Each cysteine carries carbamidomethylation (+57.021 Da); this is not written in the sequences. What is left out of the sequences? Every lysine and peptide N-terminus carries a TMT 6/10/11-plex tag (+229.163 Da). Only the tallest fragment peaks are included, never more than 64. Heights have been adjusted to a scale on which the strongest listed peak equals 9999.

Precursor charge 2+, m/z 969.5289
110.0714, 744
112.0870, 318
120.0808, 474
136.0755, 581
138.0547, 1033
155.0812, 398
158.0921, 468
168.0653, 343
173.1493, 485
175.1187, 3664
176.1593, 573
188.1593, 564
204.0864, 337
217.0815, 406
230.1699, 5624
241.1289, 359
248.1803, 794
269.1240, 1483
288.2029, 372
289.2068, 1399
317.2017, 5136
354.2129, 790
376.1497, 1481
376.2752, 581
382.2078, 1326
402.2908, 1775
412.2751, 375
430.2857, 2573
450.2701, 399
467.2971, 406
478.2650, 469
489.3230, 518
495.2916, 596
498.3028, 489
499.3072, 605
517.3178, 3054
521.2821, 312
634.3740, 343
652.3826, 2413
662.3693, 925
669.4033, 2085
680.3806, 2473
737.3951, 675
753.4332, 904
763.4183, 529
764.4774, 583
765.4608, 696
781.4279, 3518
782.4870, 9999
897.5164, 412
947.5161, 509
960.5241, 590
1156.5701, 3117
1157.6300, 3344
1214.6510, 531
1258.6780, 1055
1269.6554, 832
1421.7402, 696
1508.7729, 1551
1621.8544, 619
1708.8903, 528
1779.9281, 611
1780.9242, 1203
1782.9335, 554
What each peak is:
ion	m/z
y7	782.4870
whole tag	230.1699
b1	317.2017
y1	175.1187
b5	781.4279
y10	1157.6300
b8	1156.5701
b3	517.3178
b2	430.2857
b4	680.3806
y6-NH3	652.3826
y6	669.4033
a2	402.2908
y13	1508.7729
PGN internal	269.1240
PYD internal	376.1497
a1	289.2068
LPGN internal	382.2078
y11	1258.6780
b4-H2O	662.3693
a5	753.4332
b9	1269.6554
y7-NH3	765.4608
y12	1421.7402
y14	1621.8544
b3-H2O	499.3072
PGNLL internal	495.2916
p-H2O 2+	960.5241
imm. Y	136.0755
b5-H2O	763.4183
a3	489.3230
y4-NH3	498.3028
y1-NH3	158.0921
y8	897.5164
PG internal	155.0812
b2-H2O	412.2751
y2	288.2029
imm. R-NH3	112.0870
Putative IDs:
* SISYTPYDLPGNLLR (confidence 99%)
Modified residues: only the fixed ones | Monoisotopic mass: 1937.0461 Da | Bonds covered: 10 of 14 | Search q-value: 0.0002 | From protein: Leucine-rich repeat-containing protein 58 (Lrrc58, Q3UGP9) | Order taken from the database: P6-Y7, P10-L13

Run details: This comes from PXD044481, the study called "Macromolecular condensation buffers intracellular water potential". The sample originates from Mus musculus. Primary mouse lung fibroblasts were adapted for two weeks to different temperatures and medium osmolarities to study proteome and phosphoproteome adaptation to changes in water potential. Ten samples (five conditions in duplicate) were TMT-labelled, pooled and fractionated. Recorded for this sample: material: primary lung fibroblasts; tmt channels: control, hypoosmotic, hyperosmotic, low temperature, high temperature (duplicates) mixed in one run. Digestion: trypsin. Acquisition details: instrument Q Exactive, fragmentation HCD.